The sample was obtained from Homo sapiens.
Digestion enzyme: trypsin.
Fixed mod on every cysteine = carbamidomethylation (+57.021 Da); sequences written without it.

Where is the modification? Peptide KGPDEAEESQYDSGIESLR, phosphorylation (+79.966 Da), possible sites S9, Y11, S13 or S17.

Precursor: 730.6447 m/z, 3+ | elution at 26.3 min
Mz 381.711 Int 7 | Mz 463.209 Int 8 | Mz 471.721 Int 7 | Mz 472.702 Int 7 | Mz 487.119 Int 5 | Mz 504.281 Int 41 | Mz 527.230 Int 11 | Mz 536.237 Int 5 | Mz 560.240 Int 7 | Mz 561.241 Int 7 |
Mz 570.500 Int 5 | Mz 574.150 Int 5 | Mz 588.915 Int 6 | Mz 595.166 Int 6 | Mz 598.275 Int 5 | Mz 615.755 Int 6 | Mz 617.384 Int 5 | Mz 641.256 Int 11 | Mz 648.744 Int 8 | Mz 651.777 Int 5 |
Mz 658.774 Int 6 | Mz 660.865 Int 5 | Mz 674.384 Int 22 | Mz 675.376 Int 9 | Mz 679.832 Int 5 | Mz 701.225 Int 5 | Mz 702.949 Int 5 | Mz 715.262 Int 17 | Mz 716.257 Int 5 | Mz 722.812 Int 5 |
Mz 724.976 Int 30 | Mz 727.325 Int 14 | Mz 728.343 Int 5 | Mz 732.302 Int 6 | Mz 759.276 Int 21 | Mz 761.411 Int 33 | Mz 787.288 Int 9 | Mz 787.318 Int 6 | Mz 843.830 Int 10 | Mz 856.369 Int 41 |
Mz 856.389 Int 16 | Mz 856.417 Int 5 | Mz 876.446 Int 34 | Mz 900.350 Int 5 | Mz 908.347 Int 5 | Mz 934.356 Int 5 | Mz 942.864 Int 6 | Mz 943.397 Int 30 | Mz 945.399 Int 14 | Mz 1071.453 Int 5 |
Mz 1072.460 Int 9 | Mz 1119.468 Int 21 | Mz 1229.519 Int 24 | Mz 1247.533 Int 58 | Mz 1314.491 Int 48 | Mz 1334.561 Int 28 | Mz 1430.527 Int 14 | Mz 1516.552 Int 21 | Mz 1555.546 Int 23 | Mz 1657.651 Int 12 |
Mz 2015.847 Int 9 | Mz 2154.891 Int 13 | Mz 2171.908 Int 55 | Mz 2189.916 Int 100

ion(s): b9 at 943.397, y9 at 1119.468 and y10 at 1247.533 | fits: Y11 | does not fit: S9. With the modification on Y11 there is a fit to y7 at 761.411, y8 at 876.446 and b11 at 1314.491; with it on S13 there is not. Judged by y4 at 504.281, y8 at 876.446 and b11 at 1314.491, the fit is to Y11 and not to S17. Modified at Y11: KGPDEAEESQY(ph)DSGIESLR.

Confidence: near certain, 99%
Ion assignments: 504.281 = y4, 674.384 = y6, 761.411 = y7, 876.446 = y8, 1119.468 = y9, 560.240 = y9++, 1247.533 = y10, 1334.561 = y11, 732.302 = y12++, 598.275 = b6, 727.325 = b7, 856.369 = b8, 943.397 = b9, 1071.453 = b10, 536.237 = b10++, 1314.491 = b11, 715.262 = b12++, 1516.552 = b13, 787.288 = b14++, 843.830 = b15++, 908.347 = b16++, 2015.847 = b18, 1229.519 = y10-H2O, 615.755 = y10-NH3++, 658.774 = y11-H2O++, 527.230 = b10-H2O++, 648.744 = b11-H2O++, 1555.546 = b14-H2O, 942.864 = b17-H2O++, 724.976 = prec-NH3+++, 2189.916 = prec, 487.119 = internal QY(ph)D, 574.150 = internal SQY(ph)D